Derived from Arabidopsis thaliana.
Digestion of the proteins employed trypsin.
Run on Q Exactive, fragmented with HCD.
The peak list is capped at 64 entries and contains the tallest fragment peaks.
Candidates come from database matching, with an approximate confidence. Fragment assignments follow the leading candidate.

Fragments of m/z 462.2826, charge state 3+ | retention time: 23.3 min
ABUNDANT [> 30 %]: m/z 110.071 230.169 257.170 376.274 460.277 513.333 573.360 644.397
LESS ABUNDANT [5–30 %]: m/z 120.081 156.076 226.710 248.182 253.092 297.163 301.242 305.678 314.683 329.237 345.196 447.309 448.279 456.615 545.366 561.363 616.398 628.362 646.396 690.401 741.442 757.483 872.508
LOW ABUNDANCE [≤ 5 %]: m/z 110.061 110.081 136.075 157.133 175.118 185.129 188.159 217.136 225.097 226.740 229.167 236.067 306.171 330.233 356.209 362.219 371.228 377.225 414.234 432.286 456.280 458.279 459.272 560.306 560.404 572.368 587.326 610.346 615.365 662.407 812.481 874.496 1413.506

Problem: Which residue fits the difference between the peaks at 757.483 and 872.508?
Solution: Taking the difference yields 115.025, in agreement with aspartate (D), residue mass 115.027.

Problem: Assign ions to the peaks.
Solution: immonium H (110.07); internal-IA-CO (157.13); internal-IA (185.13); internal-DH-CO (225.10); whole tag (230.17); internal-DH (253.09); y2 2+ (257.17); a1 (301.24); y3-H2O 2+ (305.68); y3-NH3 2+ (306.17); y3 2+ (314.68); b1 (329.24); y4-H2O 2+ (362.22); y4 2+ (371.23); y1 (376.27); a2 (432.29); parent-H2O 3+ (456.28); parent-H2O 3+ isotope (456.62); b2 (460.28); y2 (513.33); a3 (545.37); b3 (573.36); y3-H2O (610.35); a4 (616.40); y3 (628.36); b4 (644.40); y4 (741.44); b5 (757.48); y5 (812.48); b6 (872.51)

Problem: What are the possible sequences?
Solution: (tmt)-VMIALDHK(tmt) [0.99]